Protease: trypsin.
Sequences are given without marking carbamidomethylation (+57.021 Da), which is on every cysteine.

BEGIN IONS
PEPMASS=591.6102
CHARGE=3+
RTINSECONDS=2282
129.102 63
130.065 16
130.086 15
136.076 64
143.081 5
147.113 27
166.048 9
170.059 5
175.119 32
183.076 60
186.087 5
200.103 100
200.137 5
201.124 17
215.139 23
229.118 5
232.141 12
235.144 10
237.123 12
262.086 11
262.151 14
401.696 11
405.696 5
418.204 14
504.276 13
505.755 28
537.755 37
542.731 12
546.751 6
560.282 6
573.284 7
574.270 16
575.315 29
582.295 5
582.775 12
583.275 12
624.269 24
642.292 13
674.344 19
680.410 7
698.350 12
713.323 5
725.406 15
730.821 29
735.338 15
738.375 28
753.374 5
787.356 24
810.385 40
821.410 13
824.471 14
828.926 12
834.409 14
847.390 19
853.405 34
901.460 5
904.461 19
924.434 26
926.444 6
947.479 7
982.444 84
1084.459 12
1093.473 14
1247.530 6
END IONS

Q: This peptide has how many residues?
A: Residue count: 17.

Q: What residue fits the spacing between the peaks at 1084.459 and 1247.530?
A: Gap: 163.071 | Match: tyrosine (Y) | Residue mass: 163.063

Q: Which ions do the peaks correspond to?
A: {"175.119": "y1", "232.141": "y2", "418.204": "y4", "642.292": "y6", "810.385": "y8", "405.696": "y8++", "924.434": "y9", "1084.459": "y10", "542.731": "y10++", "1247.530": "y11", "624.269": "y11++", "730.821": "y14++", "787.356": "y15++", "200.103": "b2", "183.076": "b2-NH3", "136.076": "Imm-Y"}

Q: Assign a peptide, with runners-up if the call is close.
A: AQLGGVYCNPASHGEGR 0.99

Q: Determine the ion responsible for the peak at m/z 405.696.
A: m/z 405.696, ion y8++, the last 8 residues (PASHGEGR), charge 2+.

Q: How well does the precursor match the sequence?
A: Referenced to the computed m/z of 591.6093, the error is +1.6 ppm.

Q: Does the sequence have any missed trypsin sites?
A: No missed cleavages.

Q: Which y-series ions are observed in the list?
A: y1, y2, y4, y6, y8, y9, y10, y11, y14 and y15.